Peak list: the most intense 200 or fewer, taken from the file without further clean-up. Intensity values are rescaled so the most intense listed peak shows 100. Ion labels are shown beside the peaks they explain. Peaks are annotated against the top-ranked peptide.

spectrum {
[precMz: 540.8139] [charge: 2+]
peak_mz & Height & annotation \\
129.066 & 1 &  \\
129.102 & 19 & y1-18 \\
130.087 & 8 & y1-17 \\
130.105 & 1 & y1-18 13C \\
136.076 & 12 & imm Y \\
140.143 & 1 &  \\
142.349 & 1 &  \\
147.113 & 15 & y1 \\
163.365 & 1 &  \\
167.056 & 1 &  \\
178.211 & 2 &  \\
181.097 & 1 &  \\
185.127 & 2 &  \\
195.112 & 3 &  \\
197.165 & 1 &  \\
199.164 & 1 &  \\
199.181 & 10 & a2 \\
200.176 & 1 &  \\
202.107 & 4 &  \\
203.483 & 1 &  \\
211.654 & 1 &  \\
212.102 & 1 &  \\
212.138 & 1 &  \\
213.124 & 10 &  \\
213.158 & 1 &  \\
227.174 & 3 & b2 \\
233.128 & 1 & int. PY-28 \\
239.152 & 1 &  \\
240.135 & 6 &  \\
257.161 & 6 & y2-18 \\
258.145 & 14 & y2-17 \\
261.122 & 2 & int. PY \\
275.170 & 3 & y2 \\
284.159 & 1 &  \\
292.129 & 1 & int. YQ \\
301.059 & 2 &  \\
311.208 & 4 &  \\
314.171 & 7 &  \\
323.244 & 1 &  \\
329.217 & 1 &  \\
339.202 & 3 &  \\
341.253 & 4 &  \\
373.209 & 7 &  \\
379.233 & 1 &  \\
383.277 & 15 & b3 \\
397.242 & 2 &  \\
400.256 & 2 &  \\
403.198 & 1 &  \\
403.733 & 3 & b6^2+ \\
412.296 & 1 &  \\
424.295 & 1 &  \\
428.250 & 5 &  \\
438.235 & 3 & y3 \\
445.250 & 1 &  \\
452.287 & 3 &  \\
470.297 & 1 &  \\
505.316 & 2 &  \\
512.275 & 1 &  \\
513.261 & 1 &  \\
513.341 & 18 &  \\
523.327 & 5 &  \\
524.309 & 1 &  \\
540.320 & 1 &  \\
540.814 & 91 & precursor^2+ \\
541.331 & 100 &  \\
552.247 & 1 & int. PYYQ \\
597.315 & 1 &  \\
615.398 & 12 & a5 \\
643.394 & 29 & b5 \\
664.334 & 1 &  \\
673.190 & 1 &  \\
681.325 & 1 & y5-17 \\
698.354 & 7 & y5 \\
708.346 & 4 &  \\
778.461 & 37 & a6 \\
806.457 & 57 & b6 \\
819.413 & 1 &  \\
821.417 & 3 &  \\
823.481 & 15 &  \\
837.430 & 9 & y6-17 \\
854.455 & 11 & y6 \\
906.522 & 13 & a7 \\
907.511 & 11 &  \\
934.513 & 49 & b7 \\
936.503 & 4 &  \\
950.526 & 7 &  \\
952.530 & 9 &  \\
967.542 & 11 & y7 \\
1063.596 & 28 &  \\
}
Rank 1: IIRPYYQK - 99%
Elemental formula: C52H81N13O12 | Calculated monoisotopic mass: 1079.6128 Da | Precursor error: +0.4 ppm | Intensity explained: 60% | Cleavages seen: 6 of 7 | Residues the ladder does not order: P4-Y5

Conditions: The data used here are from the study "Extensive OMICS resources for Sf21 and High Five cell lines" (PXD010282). The study's record names Spodoptera frugiperda and Trichoplusia ni. The sample: strain: High Five; material: cells; extract: tryptic peptides, high pH reversed-phase prefractionated; method: MaxQuant Andromeda peak list, HCD FTMS. The sample was digested using trypsin. These are deconvoluted peaks, so an ion of higher charge, the precursor included, can appear at its 1+ m/z.